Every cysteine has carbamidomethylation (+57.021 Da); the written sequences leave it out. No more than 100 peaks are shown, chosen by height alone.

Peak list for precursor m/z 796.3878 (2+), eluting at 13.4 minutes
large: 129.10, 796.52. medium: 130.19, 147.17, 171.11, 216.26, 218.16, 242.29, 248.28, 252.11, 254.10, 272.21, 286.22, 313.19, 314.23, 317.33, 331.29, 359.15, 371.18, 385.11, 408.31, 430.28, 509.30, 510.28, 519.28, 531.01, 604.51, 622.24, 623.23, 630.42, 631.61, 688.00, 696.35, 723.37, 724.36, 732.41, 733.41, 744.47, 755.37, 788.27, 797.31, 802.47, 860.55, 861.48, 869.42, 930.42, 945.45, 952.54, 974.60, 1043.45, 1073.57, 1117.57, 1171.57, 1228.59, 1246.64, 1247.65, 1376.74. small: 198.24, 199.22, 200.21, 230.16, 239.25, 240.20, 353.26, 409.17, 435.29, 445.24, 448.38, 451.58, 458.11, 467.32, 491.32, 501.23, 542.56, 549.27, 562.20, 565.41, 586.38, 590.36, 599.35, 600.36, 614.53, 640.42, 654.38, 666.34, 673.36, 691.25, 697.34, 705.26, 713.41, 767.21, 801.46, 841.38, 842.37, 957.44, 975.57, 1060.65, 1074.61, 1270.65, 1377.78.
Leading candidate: SKDSTVNHTLTCTK
Match probability: 0.99
Competing matches: -
Theoretical neutral mass: 1590.7672 Da | Precursor mass error: -3.8 ppm | Matched intensity: 41% | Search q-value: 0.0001 | Species: Homo sapiens | Residues the ladder does not order: S1-K2, S4-T5, H8-L10
Identified fragments:
y1-18	129.10
y1	147.17
b2-18	198.24
b2-17	199.22
b2	216.26
y2	248.28
b3-18	313.19
b3	331.29
y3	408.31
y3 13C	409.17
y4	509.30
y4 13C	510.28
b5	519.28
a6	590.36
y5-18	604.51
y6 or b13^2+	723.37
b7	732.41
b7 13C	733.41
y7	860.55
y7 13C	861.48
b9-18	952.54
y8	974.60
y8 13C	975.57
y9	1073.57
y9 13C	1074.61
y12	1376.74
y12 13C	1377.78

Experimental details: The sample material stems from Homo sapiens. Experimental condition: run type: fraction series; strain: HCCLM3; material: cultured cells; health: hepatocellular carcinoma; medium: DMEM with 10% fetal bovine serum; extract: whole-cell lysate tryptic peptides, high-pH reversed-phase fractionated; fraction: 3. The protein sample was treated with trypsin for digestion. Fragmentation was carried out by HCD, with Q Exactive HF as the instrument. Fragment tolerance: 0.5 m/z.